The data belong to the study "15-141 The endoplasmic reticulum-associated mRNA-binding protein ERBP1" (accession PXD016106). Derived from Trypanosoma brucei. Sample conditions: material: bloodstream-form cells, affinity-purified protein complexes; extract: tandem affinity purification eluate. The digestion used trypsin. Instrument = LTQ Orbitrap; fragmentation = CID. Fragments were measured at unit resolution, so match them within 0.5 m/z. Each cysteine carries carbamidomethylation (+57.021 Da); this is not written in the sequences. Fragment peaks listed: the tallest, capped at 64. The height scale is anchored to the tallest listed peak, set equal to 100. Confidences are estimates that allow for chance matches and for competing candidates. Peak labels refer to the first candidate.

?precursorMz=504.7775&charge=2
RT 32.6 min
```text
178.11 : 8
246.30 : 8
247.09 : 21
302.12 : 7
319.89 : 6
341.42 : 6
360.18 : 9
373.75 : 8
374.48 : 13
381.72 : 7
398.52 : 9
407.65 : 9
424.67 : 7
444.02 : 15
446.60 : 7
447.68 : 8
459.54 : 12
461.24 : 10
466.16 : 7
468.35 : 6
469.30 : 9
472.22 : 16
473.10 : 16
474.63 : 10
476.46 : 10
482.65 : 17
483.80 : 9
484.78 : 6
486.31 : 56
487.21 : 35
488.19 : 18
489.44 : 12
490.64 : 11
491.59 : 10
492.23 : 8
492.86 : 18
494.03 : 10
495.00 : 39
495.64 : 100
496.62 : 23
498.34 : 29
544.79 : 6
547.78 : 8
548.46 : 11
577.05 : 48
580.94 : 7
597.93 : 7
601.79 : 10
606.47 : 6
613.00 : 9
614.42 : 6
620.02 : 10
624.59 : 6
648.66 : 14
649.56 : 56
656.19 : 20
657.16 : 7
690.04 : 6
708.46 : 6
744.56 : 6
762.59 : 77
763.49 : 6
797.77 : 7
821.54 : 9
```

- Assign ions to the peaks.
  246.30 (y2), 374.48 (y3), 649.56 (y6), 762.59 (y7), 360.18 (b3), 744.56 (y7-H2O), 461.24 (y4 or b4), 548.46 (y5 or b5), 495.64 (precursor-H2O++)

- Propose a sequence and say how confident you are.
  VFITSSQAR
Posterior probability: 99%

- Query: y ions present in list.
  y2, y3, y6 and y7.

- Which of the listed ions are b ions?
  b3.

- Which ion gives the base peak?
  The identity of the m/z 495.64 peak is precursor-H2O++: the whole peptide after loss of water.

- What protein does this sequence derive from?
  T. brucei spp.-specific protein (Tb08.6H23.240, Q57U48), residues 212 to 220.